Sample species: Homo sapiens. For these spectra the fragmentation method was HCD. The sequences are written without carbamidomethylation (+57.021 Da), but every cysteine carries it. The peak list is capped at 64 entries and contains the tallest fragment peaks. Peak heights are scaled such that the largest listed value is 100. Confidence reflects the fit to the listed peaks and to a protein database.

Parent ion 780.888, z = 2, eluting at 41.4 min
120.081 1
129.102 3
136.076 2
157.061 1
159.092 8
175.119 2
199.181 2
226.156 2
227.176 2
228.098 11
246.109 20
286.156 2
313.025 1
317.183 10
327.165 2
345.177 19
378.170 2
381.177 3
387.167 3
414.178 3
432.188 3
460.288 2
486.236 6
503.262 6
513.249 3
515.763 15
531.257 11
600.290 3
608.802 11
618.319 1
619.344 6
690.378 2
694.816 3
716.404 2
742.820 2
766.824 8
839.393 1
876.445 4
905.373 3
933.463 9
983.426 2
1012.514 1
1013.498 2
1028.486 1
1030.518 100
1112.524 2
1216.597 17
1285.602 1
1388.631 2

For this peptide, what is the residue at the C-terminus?
Arginine, written R.

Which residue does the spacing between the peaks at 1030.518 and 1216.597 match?
The peaks are 186.079 apart, matching tryptophan (W) with residue mass 186.079.

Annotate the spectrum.
ion	m/z
y10	1030.518
b3	246.109
b4	345.177
y11	1216.597
y10++	515.763
y11++	608.802
b3-H2O	228.098
b5	531.257
a4	317.183
y9	933.463
Imm-W	159.092
a5	503.262
y8	876.445
b5-H2O	513.249
y11-NH3++	600.290
y4	460.288
y6	690.378
b4-H2O	327.165
y1	175.119
y10-NH3	1013.498
internal VW	286.156
b2-H2O	157.061
y10-H2O	1012.514
b13	1285.602

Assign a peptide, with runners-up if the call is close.
- SSAVWPGGETEALTR - almost certain

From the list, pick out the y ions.
y1, y4, y6, y8, y9, y10 and y11.

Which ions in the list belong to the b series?
b3, b4, b5 and b13.